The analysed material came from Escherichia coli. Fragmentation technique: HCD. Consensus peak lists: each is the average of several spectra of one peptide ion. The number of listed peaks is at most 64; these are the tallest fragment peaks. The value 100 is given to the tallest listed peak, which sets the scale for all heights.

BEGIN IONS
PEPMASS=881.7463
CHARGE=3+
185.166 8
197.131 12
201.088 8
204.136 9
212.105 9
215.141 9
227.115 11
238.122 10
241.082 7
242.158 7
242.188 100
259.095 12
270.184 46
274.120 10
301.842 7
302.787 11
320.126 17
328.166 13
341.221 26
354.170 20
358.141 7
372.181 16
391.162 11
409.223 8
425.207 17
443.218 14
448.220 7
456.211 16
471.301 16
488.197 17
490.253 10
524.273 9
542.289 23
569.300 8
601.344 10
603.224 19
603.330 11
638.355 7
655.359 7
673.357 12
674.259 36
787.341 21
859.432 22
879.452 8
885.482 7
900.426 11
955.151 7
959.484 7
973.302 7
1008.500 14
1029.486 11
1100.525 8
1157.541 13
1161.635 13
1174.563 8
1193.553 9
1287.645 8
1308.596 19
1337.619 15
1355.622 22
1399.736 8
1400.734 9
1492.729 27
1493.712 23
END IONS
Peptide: EELAVIN[Deamidated]DQFGAPTGAELLADC[Carbamidomethyl]TAH - 0.98
Formula: C113H175N29O42S
Theoretical neutral mass: 2642.2170 Da
Explained intensity: 38%
Cleavages seen: 16 of 24
Order taken from the database: N7-A12, P13-T14, A24-H25
Annotation:
  227.115 y2
  328.166 y3
  488.197 y4
  603.224 y5
  674.259 y6
  787.341 y7
  900.426 y8
  1029.486 y9
  1100.525 y10
  1157.541 y11
  1355.622 y13
  259.095 b2
  372.181 b3
  443.218 b4
  542.289 b5
  655.359 b6
  1337.619 y13-H2O
  241.082 b2-H2O
  354.170 b3-H2O
  425.207 b4-H2O
  524.273 b5-H2O
  391.162 int. DQF
  456.211 int. PTGAE
  569.300 int. PTGAEL